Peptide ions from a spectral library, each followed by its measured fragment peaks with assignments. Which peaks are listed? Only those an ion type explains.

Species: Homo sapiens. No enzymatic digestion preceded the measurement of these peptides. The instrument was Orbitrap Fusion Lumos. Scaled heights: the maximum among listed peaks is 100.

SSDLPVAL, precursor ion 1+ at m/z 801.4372
1) 175.071 / 4 [b2]
2) 203.139 / 17 [y2]
3) 268.165 / 74 [int(PVA)]
4) 290.098 / 100 [b3]
5) 302.207 / 7 [y3]
6) 310.212 / 4 [int(LPV)]
7) 316.149 / 4 [int(SDL)]
8) 326.170 / 5 [int(DLP)]
9) 375.186 / 18 [a4]
10) 381.249 / 7 [y4-H2O]
11) 385.171 / 7 [b4-H2O]
12) 399.259 / 97 [y4]
13) 403.181 / 19 [b4]
14) 472.239 / 14 [a5]
15) 482.224 / 7 [b5-H2O]
16) 500.234 / 24 [b5]
17) 571.309 / 10 [a6]
18) 599.303 / 7 [b6]
19) 642.345 / 10 [a7]
20) 670.340 / 6 [b7]
ID confidence: 0.99

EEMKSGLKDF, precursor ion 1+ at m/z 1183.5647
1) 231.097 / 19 [a2]
2) 259.091 / 100 [b2]
3) 260.142 / 74 [int(MK)]
4) 386.238 / 55 [int(KSGL)]
5) 390.132 / 22 [b3]
6) 409.207 / 59 [y3]
7) 414.234 / 31 [int(GLKD)]
8) 518.227 / 25 [b4]
9) 579.312 / 31 [y5]
10) 587.247 / 43 [b5-H2O]
11) 605.259 / 57 [b5]
12) 644.271 / 27 [b6-H2O]
13) 648.333 / 21 [y6-H2O]
14) 662.281 / 59 [b6]
15) 666.344 / 88 [y6]
16) 747.368 / 57 [a7]
17) 757.354 / 34 [b7-H2O]
18) 775.360 / 61 [b7]
19) 794.439 / 47 [y7]
20) 885.447 / 29 [b8-H2O]
21) 903.452 / 42 [b8]
22) 925.482 / 40 [y8]
23) 1000.469 / 57 [b9-H2O]
24) 1018.483 / 80 [b9]
25) 1165.555 / 86 [prec-H2O]
ID confidence: 0.99

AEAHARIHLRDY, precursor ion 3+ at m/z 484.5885
1) 136.076 / 1 [imm. Y]
2) 173.092 / 8 [a2]
3) 201.087 / 6 [b2]
4) 209.103 / 1 [int(AH)]
5) 486.771 / 1 [y7^2]
6) 566.293 / 2 [y4]
7) 636.323 / 1 [b6]
8) 703.353 / 2 [y5]
9) 816.436 / 1 [y6]
10) 999.554 / 2 [b9]
11) 1026.549 / 2 [y8-NH3]
12) 1043.572 / 19 [y8]
13) 1163.606 / 2 [y9-NH3]
14) 1180.632 / 40 [y9]
15) 1234.643 / 6 [y10-NH3]
16) 1251.669 / 100 [y10]
17) 1270.674 / 4 [b11]
18) 1362.696 / 19 [y11-H2O]
19) 1380.711 / 28 [y11]
20) 1451.747 / 76 [prec]
ID confidence: 0.99

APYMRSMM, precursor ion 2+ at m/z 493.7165
1) 104.052 / 1 [imm. M]
2) 136.075 / 4 [imm. Y]
3) 141.102 / 11 [a2]
4) 150.058 / 4 [y1]
5) 169.097 / 7 [b2]
6) 233.128 / 7 [int(PY-CO)]
7) 261.123 / 3 [int(PY)]
8) 332.159 / 1 [b3]
9) 409.670 / 1 [y6^2]
10) 524.231 / 5 [y4]
11) 655.270 / 30 [y5]
12) 766.336 / 9 [int(PYMRSM)]
13) 809.381 / 1 [a7]
14) 818.334 / 79 [y6]
15) 837.373 / 4 [b7]
16) 915.386 / 100 [y7]
17) 986.426 / 7 [prec]
ID confidence: 0.99

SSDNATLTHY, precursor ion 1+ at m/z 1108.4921
1) 110.071 / 33 [imm. H]
2) 230.076 / 6 [int(DN)]
3) 239.113 / 44 [int(TH)]
4) 301.129 / 18 [y2-H2O]
5) 319.139 / 100 [y2]
6) 352.197 / 7 [int(LTH)]
7) 404.140 / 8 [b4]
8) 420.187 / 51 [y3]
9) 458.151 / 10 [b5-NH3]
10) 475.177 / 25 [b5]
11) 533.271 / 19 [y4]
12) 558.214 / 23 [b6-H2O]
13) 559.197 / 9 [b6-NH3]
14) 576.224 / 13 [b6]
15) 634.318 / 13 [y5]
16) 671.298 / 15 [b7-H2O]
17) 689.308 / 8 [b7]
18) 772.345 / 13 [b8-H2O]
19) 790.357 / 7 [b8]
20) 819.394 / 7 [y7]
21) 899.417 / 8 [a9]
22) 909.405 / 12 [b9-H2O]
23) 927.414 / 12 [b9]
24) 1090.477 / 16 [prec-H2O]
ID confidence: 0.99